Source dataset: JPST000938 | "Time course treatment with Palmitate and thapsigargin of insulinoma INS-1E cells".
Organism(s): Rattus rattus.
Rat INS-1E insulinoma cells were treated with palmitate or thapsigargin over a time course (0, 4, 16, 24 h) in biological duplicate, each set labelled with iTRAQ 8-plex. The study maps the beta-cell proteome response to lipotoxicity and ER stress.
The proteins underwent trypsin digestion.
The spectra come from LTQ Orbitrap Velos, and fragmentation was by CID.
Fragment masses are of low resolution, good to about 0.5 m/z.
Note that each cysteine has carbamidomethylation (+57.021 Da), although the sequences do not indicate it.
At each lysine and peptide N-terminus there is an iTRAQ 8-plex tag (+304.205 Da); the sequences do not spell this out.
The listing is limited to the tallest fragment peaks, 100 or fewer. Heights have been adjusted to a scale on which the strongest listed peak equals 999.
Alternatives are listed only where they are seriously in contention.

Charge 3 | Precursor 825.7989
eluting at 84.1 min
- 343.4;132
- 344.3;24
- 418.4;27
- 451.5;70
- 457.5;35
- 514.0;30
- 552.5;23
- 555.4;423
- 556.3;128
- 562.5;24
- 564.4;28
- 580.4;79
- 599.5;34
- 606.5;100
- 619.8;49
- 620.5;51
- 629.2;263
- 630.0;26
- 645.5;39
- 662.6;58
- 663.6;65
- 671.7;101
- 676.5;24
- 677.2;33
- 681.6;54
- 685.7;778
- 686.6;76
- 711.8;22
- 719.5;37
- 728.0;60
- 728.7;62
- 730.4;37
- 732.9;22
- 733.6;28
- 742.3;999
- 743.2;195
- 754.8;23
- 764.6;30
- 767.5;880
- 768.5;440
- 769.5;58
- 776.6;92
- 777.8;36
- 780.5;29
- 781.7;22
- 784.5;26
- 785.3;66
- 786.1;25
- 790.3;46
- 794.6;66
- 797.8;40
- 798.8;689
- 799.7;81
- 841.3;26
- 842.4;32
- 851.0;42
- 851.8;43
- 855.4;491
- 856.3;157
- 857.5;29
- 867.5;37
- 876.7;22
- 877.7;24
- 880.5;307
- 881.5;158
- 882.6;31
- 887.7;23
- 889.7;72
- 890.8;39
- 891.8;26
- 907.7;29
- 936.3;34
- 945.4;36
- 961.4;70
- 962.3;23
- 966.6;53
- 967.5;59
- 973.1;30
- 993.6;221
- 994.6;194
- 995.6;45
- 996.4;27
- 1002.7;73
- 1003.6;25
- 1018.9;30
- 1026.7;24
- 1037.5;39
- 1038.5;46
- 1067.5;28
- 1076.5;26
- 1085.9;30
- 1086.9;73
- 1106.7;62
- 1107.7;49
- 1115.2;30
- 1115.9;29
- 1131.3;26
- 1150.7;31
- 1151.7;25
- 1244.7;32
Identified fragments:
- 343.4: y3+
- 555.4: y5+
- 556.3: y5+ M+1
- 606.5: b3+
- 629.2: b9++
- 685.7: b10++
- 719.5: b4+
- 742.3: b11++
- 767.5: y7+
- 768.5: y7+ M+1
- 798.8: b12++
- 855.4: b13++
- 880.5: y8+
- 881.5: y8+ M+1
- 993.6: y9+
- 1026.7: b7+
- 1106.7: y10+
- 1107.7: y10+ M+1
Likeliest peptide: VSDLHGLTELILLPDPDPAR
ID confidence: very high, 99%
Mods: only the fixed ones | Theoretical neutral mass: 2474.3687 Da | Protein match: Potassium channel subfamily K member 6 (Kcnk6, G3V8R8) | Precursor neutral mass: 2474.375 Da | Order taken from the database: V1-D3, H5-L7, T8-E9, P14-D15, P16-D17, P18-R20